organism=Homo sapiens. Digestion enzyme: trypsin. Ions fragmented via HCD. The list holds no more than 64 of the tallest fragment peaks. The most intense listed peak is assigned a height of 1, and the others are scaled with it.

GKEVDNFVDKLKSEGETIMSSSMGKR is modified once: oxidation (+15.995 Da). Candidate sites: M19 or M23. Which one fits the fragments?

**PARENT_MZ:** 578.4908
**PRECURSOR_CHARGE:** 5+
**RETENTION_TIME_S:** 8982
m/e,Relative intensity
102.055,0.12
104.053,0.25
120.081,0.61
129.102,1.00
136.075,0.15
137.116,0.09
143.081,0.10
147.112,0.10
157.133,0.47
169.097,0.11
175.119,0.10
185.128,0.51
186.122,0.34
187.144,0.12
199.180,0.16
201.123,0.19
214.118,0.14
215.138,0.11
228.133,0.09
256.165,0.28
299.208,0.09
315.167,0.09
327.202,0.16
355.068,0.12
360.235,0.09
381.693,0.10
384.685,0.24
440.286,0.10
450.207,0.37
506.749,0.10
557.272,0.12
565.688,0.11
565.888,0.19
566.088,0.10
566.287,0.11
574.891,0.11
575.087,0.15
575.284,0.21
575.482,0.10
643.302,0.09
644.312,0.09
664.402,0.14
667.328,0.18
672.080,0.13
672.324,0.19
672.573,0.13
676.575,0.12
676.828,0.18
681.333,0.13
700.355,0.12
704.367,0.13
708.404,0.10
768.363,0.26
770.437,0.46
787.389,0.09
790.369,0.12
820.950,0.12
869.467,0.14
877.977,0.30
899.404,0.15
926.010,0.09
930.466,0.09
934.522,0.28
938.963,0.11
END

Looking at y(7)++ at 384.685, y(6)+ at 681.333 and y(7)+ at 768.363, the match is with M23, not with M19. site: M23 | peptide: GKEVDNFVDKLKSEGETIMSSSM[Oxidation]GKR.

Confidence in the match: secure, 99%
Labelled peaks: 120.08 imm. F; 450.21 y(8)++; 186.12 b(2)+; 768.36 y(7)+; 104.05 imm. M; 384.69 y(7)++; 575.28 parent-NH3^5 iso1; 565.89 parent-CH4SO^5 iso1; 667.33 y(18)+++; 575.09 parent-NH3^5; 899.40 y(8)+; 704.37 y(7)-CH4SO+; 681.33 y(6)+; 790.37 b(7)+; 700.36 y(19)+++; 102.06 imm. E; 557.27 y(10)++; 565.69 parent-CH4SO^5; 566.29 parent-CH4SO^5 iso3; 574.89 parent-H2O^5; 938.96 b(17)++; 169.10 b(2)-NH3+; 506.75 y(9)++; 175.12 y(1)+; 575.48 parent-NH3^5 iso2; 566.09 parent-CH4SO^5 iso2; 360.24 y(3)+; 643.30 b(6)+; 787.39 y(21)+++; 315.17 b(3)+